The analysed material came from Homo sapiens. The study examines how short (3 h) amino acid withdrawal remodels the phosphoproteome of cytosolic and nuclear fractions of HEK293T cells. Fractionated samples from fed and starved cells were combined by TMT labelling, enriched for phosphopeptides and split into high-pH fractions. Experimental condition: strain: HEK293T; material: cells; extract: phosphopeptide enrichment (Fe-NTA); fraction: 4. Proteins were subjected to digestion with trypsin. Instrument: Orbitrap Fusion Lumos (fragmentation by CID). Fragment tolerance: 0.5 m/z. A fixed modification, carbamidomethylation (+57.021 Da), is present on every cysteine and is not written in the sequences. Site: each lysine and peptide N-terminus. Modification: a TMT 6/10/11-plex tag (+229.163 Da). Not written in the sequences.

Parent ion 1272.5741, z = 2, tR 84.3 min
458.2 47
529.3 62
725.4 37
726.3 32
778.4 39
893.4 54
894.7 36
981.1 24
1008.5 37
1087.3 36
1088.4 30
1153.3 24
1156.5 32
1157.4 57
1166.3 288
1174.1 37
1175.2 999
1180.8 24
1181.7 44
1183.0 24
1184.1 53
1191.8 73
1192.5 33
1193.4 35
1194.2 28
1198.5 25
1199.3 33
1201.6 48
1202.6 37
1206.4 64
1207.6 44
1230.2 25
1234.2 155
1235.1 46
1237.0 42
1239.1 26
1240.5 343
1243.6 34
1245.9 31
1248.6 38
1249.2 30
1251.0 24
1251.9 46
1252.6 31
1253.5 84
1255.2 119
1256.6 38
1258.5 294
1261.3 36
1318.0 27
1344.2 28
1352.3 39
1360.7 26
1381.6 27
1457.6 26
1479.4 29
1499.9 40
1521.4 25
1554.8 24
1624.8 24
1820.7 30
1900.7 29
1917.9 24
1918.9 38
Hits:
1. EVAPVTNFS[Phospho]DS[Phospho]DDTMVAK [0.85]
2. EVAPVT[Phospho]NFSDS[Phospho]DDTMVAK [0.05]
These differ only in where the modification sits.
Modifications: phosphorylation on S9 and phosphorylation on S11 | Chemical formula: C97[13C]8H170N22[15N]2O42P2S | Calculated mass: 2543.1309 Da | Error: +1.1 ppm | Explained intensity: 34% | Backbone bonds with an ion: 8 of 17 | Protein match: G patch domain-containing protein 2-like (GPATCH2L, Q9NWQ4) | Location: 78-95 | Order taken from the database: E1-V2, A3-P4, T6-F8, S9-D10, T14-K18
Assigned peaks under the best match: 1175.2 is y8, 1157.4 is y8-H2O, 893.4 is y6, 458.2 is b2, 778.4 is y5, 1918.9 is y14, 1008.5 is y7, 725.4 is b5, 1192.5 is y9-H3PO4, 1156.5 is b9-H3PO4, 1820.7 is y14-H3PO4, 1457.6 is y10, 1917.9 is y15-H3PO4